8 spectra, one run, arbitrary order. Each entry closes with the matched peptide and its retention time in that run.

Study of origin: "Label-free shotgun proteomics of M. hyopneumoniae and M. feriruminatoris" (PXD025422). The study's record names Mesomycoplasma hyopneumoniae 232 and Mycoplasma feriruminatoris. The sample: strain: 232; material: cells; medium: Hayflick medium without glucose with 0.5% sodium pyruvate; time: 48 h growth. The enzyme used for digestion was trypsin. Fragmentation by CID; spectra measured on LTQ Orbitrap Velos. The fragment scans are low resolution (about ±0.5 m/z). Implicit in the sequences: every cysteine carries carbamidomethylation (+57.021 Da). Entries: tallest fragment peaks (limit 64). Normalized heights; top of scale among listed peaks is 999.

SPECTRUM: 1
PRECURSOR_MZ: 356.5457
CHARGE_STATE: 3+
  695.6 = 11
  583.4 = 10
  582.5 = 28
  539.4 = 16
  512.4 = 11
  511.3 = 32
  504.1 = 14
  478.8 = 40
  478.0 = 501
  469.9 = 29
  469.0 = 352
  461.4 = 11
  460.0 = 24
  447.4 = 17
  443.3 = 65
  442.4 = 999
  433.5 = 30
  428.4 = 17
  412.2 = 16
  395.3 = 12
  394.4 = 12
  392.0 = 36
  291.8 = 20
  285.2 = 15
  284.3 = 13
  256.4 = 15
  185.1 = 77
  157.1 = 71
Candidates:
  LATSLAVQHK (confident)
Ions assigned:
| m/z | ion |
|---|---|
| 157.1 | a2 |
| 185.1 | b2 |
| 291.8 | y5^2+ |
| 392.0 | y7^2+ |
| 433.5 | y8-H2O^2+ |
| 442.4 | y8^2+ |
| 469.0 | y9-H2O^2+ |
| 478.0 | y9^2+ |
| 511.3 | y4 |
| 512.4 | y4 13C |
| 582.5 | y5 |
| 583.4 | y5 13C |
RT: 31.1 min

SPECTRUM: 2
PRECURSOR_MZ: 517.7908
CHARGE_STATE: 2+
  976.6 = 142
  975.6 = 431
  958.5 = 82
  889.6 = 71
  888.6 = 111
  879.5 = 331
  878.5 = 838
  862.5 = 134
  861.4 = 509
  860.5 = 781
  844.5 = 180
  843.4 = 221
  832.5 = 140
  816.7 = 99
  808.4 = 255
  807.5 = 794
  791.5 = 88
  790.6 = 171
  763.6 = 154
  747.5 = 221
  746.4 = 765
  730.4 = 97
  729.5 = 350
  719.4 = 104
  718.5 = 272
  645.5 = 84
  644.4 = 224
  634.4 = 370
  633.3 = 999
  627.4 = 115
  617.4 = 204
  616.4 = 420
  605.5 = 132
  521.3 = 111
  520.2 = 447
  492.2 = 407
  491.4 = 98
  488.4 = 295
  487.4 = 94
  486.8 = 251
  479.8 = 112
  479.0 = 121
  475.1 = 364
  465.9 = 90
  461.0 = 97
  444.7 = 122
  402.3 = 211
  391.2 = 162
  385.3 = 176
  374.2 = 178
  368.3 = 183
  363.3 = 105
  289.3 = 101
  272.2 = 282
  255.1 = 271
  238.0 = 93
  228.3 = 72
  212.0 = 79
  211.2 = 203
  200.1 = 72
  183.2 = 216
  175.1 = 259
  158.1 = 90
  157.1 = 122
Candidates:
  RAYEIINR (confident)
Ions assigned:
| m/z | ion |
|---|---|
| 157.1 | y1-H2O |
| 175.1 | y1 |
| 200.1 | a2 |
| 211.2 | b2-NH3 |
| 228.3 | b2 |
| 272.2 | y2-NH3 |
| 289.3 | y2 |
| 363.3 | a3 |
| 374.2 | b3-NH3 |
| 385.3 | y3-NH3 |
| 391.2 | b3 |
| 402.3 | y3 |
| 520.2 | b4 |
| 521.3 | b4 13C |
| 616.4 | b5-NH3 |
| 617.4 | b5-NH3 13C |
| 633.3 | b5 |
| 634.4 | b5 13C |
| 644.4 | y5 |
| 645.5 | y5 13C |
| 746.4 | b6 |
| 747.5 | b6 13C |
| 807.5 | y6 |
| 808.4 | y6 13C |
| 843.4 | b7-NH3 |
| 860.5 | b7 |
| 861.4 | b7 13C |
| 878.5 | y7 |
| 879.5 | y7 13C |
RT: 35.8 min

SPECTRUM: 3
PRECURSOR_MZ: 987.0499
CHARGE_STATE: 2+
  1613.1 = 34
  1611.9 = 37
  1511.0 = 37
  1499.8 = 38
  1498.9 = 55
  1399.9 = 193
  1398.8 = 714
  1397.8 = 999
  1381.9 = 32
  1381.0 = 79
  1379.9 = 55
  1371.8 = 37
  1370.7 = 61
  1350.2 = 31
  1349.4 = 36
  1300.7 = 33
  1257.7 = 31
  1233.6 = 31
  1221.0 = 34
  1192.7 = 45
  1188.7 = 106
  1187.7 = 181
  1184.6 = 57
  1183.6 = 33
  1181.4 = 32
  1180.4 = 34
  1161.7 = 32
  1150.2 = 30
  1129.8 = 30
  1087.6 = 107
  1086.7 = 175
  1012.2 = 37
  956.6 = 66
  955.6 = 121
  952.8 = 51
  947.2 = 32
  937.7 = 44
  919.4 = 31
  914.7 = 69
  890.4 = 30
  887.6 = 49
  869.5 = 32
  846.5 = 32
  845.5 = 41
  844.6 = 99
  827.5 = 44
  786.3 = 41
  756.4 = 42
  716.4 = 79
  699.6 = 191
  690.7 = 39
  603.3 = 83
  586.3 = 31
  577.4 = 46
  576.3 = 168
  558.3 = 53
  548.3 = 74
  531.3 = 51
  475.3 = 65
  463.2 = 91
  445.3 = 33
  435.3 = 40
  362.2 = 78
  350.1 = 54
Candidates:
  LSDFLPLTLEQLQINTK (confident)
Ions assigned:
| m/z | ion |
|---|---|
| 362.2 | y3 |
| 435.3 | a4 |
| 445.3 | b4-H2O |
| 463.2 | b4 |
| 475.3 | y4 |
| 548.3 | a5 |
| 558.3 | b5-H2O |
| 576.3 | b5 |
| 577.4 | b5 13C |
| 586.3 | y5-NH3 |
| 603.3 | y5 |
| 699.6 | y12^2+ |
| 716.4 | y6 |
| 786.3 | b7 |
| 827.5 | y7-NH3 |
| 844.6 | y7 |
| 845.5 | y7 13C |
| 869.5 | b8-H2O |
| 887.6 | b8 |
| 955.6 | y8-H2O |
| 1086.7 | y9 |
| 1087.6 | y9 13C |
| 1187.7 | y10 |
| 1188.7 | y10 13C |
| 1257.7 | b11 |
| 1300.7 | y11 |
| 1370.7 | b12 |
| 1371.8 | b12 13C |
| 1397.8 | y12 |
| 1398.8 | y12 13C |
| 1498.9 | b13 |
| 1499.8 | b13 13C |
| 1511.0 | y13 |
| 1611.9 | b14 |
| 1613.1 | b14 13C |
RT: 106.4 min

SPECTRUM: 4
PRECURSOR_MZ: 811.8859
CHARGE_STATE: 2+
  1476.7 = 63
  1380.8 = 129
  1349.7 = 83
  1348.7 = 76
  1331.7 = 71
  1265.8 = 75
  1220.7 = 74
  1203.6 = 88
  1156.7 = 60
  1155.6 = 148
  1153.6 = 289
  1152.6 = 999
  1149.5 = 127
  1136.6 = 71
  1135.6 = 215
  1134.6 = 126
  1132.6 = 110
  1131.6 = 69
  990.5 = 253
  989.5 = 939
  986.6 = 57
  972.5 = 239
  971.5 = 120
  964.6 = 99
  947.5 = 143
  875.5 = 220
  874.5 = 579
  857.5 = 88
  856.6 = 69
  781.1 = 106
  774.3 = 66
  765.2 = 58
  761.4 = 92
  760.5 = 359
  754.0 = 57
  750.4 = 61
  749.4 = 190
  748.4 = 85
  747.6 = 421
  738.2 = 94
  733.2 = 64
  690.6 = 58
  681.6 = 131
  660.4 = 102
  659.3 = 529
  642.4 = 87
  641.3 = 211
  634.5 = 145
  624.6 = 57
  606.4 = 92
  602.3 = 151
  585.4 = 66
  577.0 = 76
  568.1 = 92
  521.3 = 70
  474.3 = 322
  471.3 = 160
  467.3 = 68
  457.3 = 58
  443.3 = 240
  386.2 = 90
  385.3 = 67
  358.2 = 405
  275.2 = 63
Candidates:
  LEDIYDNTGQAQQK (confident)
Ions assigned:
| m/z | ion |
|---|---|
| 275.2 | y2 |
| 358.2 | b3 |
| 385.3 | y3-H2O |
| 386.2 | y3-NH3 |
| 443.3 | a4 |
| 457.3 | y4-NH3 |
| 471.3 | b4 |
| 474.3 | y4 |
| 568.1 | y10-H2O^2+ |
| 577.0 | y10^2+ |
| 585.4 | y5-NH3 |
| 602.3 | y5 |
| 606.4 | a5 |
| 634.5 | b5 |
| 641.3 | y6-H2O |
| 642.4 | y6-H2O 13C |
| 659.3 | y6 |
| 660.4 | y6 13C |
| 749.4 | b6 |
| 750.4 | b6 13C |
| 760.5 | y7 |
| 761.4 | y7 13C |
| 856.6 | y8-H2O |
| 857.5 | y8-NH3 |
| 874.5 | y8 |
| 875.5 | y8 13C |
| 947.5 | b8-NH3 |
| 964.6 | b8 |
| 971.5 | y9-H2O |
| 972.5 | y9-NH3 |
| 989.5 | y9 |
| 990.5 | y9 13C |
| 1131.6 | b10-H2O |
| 1132.6 | b10-NH3 |
| 1134.6 | y10-H2O |
| 1135.6 | y10-NH3 |
| 1136.6 | y10-NH3 13C |
| 1149.5 | b10 |
| 1152.6 | y10 |
| 1153.6 | y10 13C |
| 1203.6 | b11-NH3 |
| 1220.7 | b11 |
| 1265.8 | y11 |
| 1331.7 | b12-NH3 |
| 1348.7 | b12 |
| 1380.8 | y12 |
| 1476.7 | b13 |
RT: 44.0 min

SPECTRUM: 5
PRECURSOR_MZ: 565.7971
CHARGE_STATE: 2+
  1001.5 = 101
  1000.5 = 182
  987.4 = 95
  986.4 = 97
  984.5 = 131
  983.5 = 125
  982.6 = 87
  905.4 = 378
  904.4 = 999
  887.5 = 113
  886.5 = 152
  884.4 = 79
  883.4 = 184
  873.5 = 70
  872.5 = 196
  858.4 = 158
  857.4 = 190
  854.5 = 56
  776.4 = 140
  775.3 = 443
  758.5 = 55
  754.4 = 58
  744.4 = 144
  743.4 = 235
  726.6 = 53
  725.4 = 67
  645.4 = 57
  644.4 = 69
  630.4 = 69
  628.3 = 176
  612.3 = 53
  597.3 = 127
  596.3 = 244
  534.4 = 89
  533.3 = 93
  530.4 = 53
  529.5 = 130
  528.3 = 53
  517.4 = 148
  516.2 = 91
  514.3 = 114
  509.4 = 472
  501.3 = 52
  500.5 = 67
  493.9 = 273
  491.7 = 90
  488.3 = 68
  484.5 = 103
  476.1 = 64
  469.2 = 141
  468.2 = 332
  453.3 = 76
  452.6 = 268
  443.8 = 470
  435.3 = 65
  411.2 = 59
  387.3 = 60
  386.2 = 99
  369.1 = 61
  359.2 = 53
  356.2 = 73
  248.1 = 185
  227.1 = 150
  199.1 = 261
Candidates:
  LIEFNHETK (confident)
Ions assigned:
| m/z | ion |
|---|---|
| 199.1 | a2 |
| 227.1 | b2 |
| 248.1 | y2 |
| 356.2 | b3 |
| 359.2 | y3-H2O |
| 443.8 | y7-H2O^2+ |
| 452.6 | y7^2+ |
| 509.4 | y8^2+ |
| 514.3 | y4 |
| 628.3 | y5 |
| 754.4 | b6 |
| 775.3 | y6 |
| 776.4 | y6 13C |
| 883.4 | b7 |
| 884.4 | b7 13C |
| 904.4 | y7 |
| 905.4 | y7 13C |
| 984.5 | b8 |
RT: 39.3 min

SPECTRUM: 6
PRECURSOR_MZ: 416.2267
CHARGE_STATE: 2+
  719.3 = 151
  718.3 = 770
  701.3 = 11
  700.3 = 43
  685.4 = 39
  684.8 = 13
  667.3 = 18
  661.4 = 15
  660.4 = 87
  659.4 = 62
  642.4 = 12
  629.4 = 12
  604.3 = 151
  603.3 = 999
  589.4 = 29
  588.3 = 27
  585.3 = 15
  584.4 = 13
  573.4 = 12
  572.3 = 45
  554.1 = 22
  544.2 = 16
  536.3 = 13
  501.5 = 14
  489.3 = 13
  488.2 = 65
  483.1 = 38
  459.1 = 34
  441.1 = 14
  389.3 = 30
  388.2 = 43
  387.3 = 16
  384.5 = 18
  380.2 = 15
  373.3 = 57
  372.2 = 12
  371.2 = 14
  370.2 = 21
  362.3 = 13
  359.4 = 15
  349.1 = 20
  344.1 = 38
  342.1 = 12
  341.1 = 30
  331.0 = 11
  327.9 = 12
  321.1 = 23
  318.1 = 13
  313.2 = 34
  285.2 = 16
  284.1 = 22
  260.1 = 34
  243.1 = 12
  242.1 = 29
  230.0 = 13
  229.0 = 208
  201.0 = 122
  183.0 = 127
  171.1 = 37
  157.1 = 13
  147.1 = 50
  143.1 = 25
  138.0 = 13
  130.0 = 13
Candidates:
  LDDDLLK (confident)
Ions assigned:
| m/z | ion |
|---|---|
| 147.1 | y1 |
| 201.0 | a2 |
| 229.0 | b2 |
| 242.1 | y2-H2O |
| 260.1 | y2 |
| 344.1 | b3 |
| 373.3 | y3 |
| 459.1 | b4 |
| 488.2 | y4 |
| 489.3 | y4 13C |
| 554.1 | b5-H2O |
| 572.3 | b5 |
| 573.4 | b5 13C |
| 603.3 | y5 |
| 604.3 | y5 13C |
| 685.4 | b6 |
| 700.3 | y6-H2O |
| 718.3 | y6 |
| 719.3 | y6 13C |
RT: 53.7 min

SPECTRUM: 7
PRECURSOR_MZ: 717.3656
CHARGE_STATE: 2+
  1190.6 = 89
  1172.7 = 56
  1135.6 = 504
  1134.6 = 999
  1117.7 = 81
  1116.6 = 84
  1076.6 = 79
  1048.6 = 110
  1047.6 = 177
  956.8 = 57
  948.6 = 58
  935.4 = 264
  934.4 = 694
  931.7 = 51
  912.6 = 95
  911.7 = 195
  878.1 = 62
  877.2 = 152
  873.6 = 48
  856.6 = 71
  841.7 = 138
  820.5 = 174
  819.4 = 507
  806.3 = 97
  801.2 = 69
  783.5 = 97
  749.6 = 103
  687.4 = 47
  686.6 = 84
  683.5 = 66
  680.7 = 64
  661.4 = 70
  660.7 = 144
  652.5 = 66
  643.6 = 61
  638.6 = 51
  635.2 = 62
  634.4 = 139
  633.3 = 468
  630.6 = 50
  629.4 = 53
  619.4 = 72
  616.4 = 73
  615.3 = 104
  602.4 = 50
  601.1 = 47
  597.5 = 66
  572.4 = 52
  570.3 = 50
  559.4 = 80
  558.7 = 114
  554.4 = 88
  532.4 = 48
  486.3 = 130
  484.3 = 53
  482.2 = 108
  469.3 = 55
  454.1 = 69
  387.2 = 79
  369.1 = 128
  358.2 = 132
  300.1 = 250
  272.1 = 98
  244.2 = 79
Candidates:
  IWSIDWFQNPK (confident)
Ions assigned:
| m/z | ion |
|---|---|
| 244.2 | y2 |
| 272.1 | a2 |
| 300.1 | b2 |
| 358.2 | y3 |
| 369.1 | b3-H2O |
| 387.2 | b3 |
| 469.3 | y4-NH3 |
| 482.2 | b4-H2O |
| 486.3 | y4 |
| 615.3 | b5 |
| 633.3 | y5 |
| 634.4 | y5 13C |
| 783.5 | b6-H2O |
| 819.4 | y6 |
| 820.5 | y6 13C |
| 934.4 | y7 |
| 935.4 | y7 13C |
| 948.6 | b7 |
| 1047.6 | y8 |
| 1048.6 | y8 13C |
| 1076.6 | b8 |
| 1116.6 | y9-H2O |
| 1134.6 | y9 |
| 1135.6 | y9 13C |
| 1172.7 | b9-H2O |
| 1190.6 | b9 |
RT: 99.1 min

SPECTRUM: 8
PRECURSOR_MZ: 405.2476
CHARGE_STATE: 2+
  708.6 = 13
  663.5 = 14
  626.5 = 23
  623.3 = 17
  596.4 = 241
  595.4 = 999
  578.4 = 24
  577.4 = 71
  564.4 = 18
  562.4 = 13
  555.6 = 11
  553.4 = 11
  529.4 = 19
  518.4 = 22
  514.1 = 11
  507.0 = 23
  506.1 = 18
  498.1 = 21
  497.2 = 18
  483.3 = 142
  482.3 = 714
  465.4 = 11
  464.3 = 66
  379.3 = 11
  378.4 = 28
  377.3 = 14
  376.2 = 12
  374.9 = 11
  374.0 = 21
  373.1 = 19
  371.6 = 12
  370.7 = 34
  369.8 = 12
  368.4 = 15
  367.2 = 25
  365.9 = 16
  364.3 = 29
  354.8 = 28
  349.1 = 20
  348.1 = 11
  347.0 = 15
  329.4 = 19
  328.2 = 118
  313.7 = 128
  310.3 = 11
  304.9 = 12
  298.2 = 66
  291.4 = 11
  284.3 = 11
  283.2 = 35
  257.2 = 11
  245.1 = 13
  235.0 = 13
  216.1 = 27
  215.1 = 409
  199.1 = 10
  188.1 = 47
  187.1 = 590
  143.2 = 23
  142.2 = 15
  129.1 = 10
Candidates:
  TIIPHTK (probable)
Ions assigned:
| m/z | ion |
|---|---|
| 187.1 | a2 |
| 215.1 | b2 |
| 298.2 | y5^2+ |
| 328.2 | b3 |
| 354.8 | y6^2+ |
| 367.2 | y3-H2O |
| 464.3 | y4-H2O |
| 465.4 | y4-H2O 13C |
| 482.3 | y4 |
| 483.3 | y4 13C |
| 577.4 | y5-H2O |
| 595.4 | y5 |
| 596.4 | y5 13C |
RT: 25.1 min